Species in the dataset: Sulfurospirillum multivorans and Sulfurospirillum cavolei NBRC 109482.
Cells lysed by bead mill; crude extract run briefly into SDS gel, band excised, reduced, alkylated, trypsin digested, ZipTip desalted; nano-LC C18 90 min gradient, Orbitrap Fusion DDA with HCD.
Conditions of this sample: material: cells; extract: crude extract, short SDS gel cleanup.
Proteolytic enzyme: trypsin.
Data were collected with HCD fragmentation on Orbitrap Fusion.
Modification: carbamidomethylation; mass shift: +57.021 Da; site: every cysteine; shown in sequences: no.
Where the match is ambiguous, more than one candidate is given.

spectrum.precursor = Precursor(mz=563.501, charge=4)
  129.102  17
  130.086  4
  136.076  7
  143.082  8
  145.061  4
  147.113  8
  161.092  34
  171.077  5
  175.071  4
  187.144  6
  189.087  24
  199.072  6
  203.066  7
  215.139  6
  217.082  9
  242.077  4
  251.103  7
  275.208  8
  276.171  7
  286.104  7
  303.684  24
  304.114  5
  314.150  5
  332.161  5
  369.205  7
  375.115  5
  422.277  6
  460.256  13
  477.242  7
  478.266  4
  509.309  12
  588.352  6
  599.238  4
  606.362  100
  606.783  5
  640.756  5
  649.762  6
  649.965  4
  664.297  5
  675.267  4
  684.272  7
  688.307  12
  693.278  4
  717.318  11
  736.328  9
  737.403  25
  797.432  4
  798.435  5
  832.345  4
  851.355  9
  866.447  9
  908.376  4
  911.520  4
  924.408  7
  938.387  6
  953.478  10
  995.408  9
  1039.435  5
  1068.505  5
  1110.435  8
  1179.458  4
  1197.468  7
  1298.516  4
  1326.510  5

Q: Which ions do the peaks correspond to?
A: 129.102 [y1-H2O] | 130.086 [y1-NH3] | 136.076 [Y immonium] | 145.061 [int. GS] | 147.113 [y1] | 161.092 [a2] | 171.077 [b2-H2O] | 175.071 [int. SD-CO] | 189.087 [b2] | 199.072 [int. SE-H2O] | 203.066 [int. SD] | 217.082 [int. SE] | 275.208 [y2] | 276.171 [int. FK] | 286.104 [b3-H2O] | 303.684 [y5^2] | 304.114 [b3] | 314.150 [int. PSF-H2O] | 332.161 [int. PSF] | 369.205 [y6^2] | 375.115 [int. DGSD] | 422.277 [y3] | 460.256 [int. PSFK] | 477.242 [y8^2] | 509.309 [y4] | 588.352 [y5-H2O] | 606.362 [y5] | 606.783 [y11^2] | 640.756 [b12-H2O^2] | 649.762 [b12^2] | 649.965 [y17^3] | 664.297 [y12^2] | 684.272 [b13-H2O^2] | 688.307 [y18^3] | 693.278 [b13^2] | 717.318 [y19^3] | 737.403 [y6] | 866.447 [y7] | 924.408 [b8] | 953.478 [y8] | 1039.435 [b9] | 1068.505 [y9] | 1298.516 [b12]

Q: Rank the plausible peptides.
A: TSDYDRSVDGSDSEMPSFKK - near certain, 99%

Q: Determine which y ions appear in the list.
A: y1, y2, y3, y4, y5, y6, y7, y8, y9, y11, y12, y17, y18 and y19.